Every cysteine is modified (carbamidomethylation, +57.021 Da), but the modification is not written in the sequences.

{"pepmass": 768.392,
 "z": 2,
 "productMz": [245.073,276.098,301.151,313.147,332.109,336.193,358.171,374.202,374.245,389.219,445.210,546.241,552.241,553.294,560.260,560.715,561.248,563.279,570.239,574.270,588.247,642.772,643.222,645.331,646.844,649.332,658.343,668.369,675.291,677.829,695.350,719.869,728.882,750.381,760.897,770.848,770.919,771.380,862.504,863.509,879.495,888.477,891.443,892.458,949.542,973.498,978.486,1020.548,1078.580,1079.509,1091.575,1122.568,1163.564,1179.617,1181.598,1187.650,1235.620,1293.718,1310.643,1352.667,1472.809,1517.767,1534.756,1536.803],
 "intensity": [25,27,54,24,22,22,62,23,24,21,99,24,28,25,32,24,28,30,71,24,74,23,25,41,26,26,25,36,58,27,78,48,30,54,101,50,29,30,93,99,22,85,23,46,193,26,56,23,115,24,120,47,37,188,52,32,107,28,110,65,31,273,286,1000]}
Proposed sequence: RQFMNK(hib)SLSGPGQ
Conf.: 90%
Runners-up: none
Calculated mass: 1534.7562 Da
Backbone bonds with an ion: 7 of 12
Protein: Actin-related protein 2/3 complex subunit 3 (Arpc3, Q9JM76)
Protein positions: 166-178
Taxon: Mus musculus
Neutral mass: 1534.769 Da
Stretches of unproven order: R1-M4, N5-K6, P11-G12
Fragment assignments: y3 (301.151) | y4 (358.171) | y5 (445.210) | b4-NH3 (546.241) | b4 (563.279) | y7 (645.331) | b12^2 (695.350) | b6 (891.443) | y9 (973.498) | b7 (978.486) | b8 (1091.575) | b10 (1235.620)

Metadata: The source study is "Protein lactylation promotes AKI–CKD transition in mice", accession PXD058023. Sample organism: Mus musculus. The protein sample was treated with trypsin for digestion. The peptides were measured on timsTOF Pro. Multiply charged fragments may be listed at their singly charged m/z, since the data were charge-deconvoluted.